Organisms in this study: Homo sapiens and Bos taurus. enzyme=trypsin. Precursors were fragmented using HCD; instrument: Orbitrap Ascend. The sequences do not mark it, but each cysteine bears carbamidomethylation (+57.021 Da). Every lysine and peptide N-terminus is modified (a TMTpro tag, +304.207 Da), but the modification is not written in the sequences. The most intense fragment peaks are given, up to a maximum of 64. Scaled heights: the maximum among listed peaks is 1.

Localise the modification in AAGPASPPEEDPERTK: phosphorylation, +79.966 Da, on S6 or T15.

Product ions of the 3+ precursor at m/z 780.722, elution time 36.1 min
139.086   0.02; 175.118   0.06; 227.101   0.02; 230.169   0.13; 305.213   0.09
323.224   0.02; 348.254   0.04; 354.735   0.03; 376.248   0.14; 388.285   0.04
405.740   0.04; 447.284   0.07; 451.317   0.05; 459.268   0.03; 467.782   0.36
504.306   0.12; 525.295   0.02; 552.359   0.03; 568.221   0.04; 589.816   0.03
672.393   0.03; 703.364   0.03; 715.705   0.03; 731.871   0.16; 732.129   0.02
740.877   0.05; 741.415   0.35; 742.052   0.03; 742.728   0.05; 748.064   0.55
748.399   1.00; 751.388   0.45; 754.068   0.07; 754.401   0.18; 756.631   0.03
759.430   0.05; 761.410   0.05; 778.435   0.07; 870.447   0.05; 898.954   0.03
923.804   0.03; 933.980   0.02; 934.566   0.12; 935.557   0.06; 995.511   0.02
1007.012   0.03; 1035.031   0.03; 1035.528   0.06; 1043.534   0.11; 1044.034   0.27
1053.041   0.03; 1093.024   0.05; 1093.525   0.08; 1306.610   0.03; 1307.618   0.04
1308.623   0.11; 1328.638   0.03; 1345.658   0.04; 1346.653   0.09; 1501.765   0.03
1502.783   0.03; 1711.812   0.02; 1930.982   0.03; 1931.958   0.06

site: S6 | peptide: AAGPAS(ph)PPEEDPERTK. Supporting ion data: y5^2+ at 467.782, y10^2+ at 751.388 and y10 at 1501.765. Fit: S6, not T15.

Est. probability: 0.99
Peaks accounted for: 748.40 = precursor-H3PO4^3+ isotope, 748.06 = precursor-H3PO4^3+, 751.39 = y10^2+, 467.78 = y5^2+, 741.42 = b6-H3PO4, 376.25 = b1, 504.31 = b3, 1308.62 = b11-H3PO4, 305.21 = intact tag, 447.28 = b2, 451.32 = y1, 348.25 = a1, 568.22 = int PPEED, 459.27 = y5-NH3^2+, 1501.77 = y10, 354.74 = y3^2+, 552.36 = y2, 672.39 = b5, 589.82 = y7^2+, 525.30 = y6^2+, 933.98 = y15-H3PO4^2+, 227.10 = int PE